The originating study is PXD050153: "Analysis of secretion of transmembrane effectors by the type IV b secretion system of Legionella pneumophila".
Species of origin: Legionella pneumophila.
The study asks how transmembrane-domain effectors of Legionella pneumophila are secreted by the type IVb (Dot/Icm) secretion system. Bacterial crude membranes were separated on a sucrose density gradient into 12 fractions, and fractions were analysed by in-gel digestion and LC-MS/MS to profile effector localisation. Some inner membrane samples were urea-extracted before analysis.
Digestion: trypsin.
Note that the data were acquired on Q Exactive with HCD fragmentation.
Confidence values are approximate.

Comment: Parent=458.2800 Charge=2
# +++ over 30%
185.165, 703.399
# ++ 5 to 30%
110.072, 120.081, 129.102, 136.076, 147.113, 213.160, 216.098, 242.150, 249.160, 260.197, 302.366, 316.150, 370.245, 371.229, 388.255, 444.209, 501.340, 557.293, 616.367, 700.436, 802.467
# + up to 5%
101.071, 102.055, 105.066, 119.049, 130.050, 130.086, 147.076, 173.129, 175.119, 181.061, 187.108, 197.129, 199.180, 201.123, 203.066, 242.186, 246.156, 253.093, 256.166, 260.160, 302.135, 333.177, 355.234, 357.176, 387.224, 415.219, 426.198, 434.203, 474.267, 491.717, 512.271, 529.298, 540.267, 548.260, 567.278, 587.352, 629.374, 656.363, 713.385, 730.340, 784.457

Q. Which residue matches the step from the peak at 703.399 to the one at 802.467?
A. The gap equals 99.068 and corresponds to valine (V), which has a residue mass of 99.068.

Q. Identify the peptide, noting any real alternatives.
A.
- IVSDIQLK - 99%

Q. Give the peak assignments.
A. immonium Q = 101.071 | y1-H2O = 129.102 | y1-NH3 = 130.086 | y1 = 147.113 | a2 = 185.165 | int. VS = 187.108 | int. SD = 203.066 | b2 = 213.160 | int. IQ = 242.150 | y2-H2O = 242.186 | y2 = 260.197 | int. VSD = 302.135 | int. SDI = 316.150 | int. IQL = 355.234 | int. DIQ = 357.176 | y3-H2O = 370.245 | y3-NH3 = 371.229 | a4 = 387.224 | y3 = 388.255 | b4 = 415.219 | int. SDIQ = 444.209 | y4 = 501.340 | y5 = 616.367 | b6 = 656.363 | y6 = 703.399 | y7-H2O = 784.457 | y7 = 802.467

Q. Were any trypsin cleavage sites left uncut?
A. No missed sites.

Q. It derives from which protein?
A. phosphomannomutase (manB, A0A378KB27), residues 162 to 169; the same sequence is also encoded elsewhere (other genes: 6).